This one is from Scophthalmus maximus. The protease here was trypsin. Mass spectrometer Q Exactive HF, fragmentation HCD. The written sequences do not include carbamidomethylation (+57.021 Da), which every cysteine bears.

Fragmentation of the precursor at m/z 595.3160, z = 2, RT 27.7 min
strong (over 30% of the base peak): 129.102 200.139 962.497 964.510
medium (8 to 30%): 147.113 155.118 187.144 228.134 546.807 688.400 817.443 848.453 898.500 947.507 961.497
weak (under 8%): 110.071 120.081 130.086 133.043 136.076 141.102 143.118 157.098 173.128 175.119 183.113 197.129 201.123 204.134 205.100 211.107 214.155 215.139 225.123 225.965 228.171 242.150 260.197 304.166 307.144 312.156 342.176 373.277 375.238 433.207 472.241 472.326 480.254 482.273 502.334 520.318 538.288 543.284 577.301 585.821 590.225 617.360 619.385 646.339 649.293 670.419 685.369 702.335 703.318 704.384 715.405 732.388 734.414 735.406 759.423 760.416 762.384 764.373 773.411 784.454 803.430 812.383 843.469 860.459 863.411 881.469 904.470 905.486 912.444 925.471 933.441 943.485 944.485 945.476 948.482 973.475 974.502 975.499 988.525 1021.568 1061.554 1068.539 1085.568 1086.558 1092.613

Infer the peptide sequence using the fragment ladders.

The precursor's neutral mass is 1188.617 Da, given m/z 595.3160 and charge 2+.

Start at 19.018 (water plus a proton) and follow the y series from the C-terminus:
y1 147.113: +128.095 = K
y2 260.197: +113.084 = L/I
y3 373.277: +113.080 = L/I
y4 520.318: +147.041 = M(+15.99)
y5 619.385: +99.067 = V
y6 734.414: +115.029 = D
y7 848.453: +114.039 = N
y8 962.497: +114.044 = N
MH+ exceeds the last y ion by 227.13, corresponding to a gap, perhaps A + R, or L/I + N, or Q + V

Take a proton (1.007) as the start and read the b series from the N-terminus:
b2 228.134: +227.127 = a gap, perhaps A + R, or L/I + N, or Q + V
b3 342.176: +114.042 = N

These singly charged ions give only part of the sequence: (227.127 Da)NNDVM[Oxidation]LLK. Mass does not tell L from I, so L stands for either.

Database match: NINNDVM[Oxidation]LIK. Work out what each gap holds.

NI accounts for the 227.127 gap (calc. 227.127).
Total: 1188.617 Da calculated, 1188.617 Da from the precursor.

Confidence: confident, 99%
Fragment assignments: 129.10 is y1-H2O, 130.09 is y1-NH3, 147.11 is y1, 200.14 is a2, 211.11 is b2-NH3, 228.13 is b2, 260.20 is y2, 342.18 is b3, 373.28 is y3, 520.32 is y4, 538.29 is y9++, 619.39 is y5, 734.41 is y6, 784.45 is y7-CH4SO, 848.45 is y7, 898.50 is y8-CH4SO, 944.49 is y8-H2O, 945.48 is y8-NH3, 962.50 is y8